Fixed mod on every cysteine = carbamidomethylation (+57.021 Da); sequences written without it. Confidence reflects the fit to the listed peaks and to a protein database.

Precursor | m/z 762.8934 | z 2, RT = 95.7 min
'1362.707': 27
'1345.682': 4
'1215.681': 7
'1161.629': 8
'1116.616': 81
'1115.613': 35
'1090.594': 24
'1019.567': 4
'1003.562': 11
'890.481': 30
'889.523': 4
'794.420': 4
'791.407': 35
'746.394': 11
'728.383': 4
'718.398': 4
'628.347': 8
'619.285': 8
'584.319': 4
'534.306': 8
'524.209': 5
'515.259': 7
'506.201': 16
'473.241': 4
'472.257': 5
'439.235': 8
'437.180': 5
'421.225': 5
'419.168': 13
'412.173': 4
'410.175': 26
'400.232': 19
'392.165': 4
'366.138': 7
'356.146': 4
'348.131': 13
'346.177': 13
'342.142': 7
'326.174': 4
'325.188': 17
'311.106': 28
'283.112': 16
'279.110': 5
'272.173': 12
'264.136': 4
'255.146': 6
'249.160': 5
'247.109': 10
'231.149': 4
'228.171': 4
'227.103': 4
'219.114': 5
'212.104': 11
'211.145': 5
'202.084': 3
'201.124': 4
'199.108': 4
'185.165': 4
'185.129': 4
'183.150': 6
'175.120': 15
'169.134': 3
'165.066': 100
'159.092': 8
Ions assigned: y1 +R (175.120); y4 +PVY (534.306); y7 +EIL (889.523); y9 +PE (1115.613); b2 +M(+15.99)Y (311.106); b3 +V (410.175); b2-CH4SO (247.109); b3-CH4SO (346.177); b3-H2O (392.165); a2 (283.112)
Hits: {"M(+15.99)YVPEEILPVYR": 0.90}
Modifications: oxidation on M1; Elemental formula: C71H109N15O20S; Theoretical neutral mass: 1523.7694 Da; Mass error: +1.9 ppm; Matched intensity: 20%; Cleavages seen: 5 of 11; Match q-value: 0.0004; Organism: Bombyx mori

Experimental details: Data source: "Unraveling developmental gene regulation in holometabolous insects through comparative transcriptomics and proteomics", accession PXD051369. The analysed material came from Bombyx mori. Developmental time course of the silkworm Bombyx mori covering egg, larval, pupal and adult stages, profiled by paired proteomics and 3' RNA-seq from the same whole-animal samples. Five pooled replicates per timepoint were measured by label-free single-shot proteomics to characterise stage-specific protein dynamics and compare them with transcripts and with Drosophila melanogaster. Conditions of this sample: material: whole animal; time: pupa, day 3 post-pupation; stage: pupa. Digestion protease: trypsin. Instrument and fragmentation method: Orbitrap Exploris 480, HCD.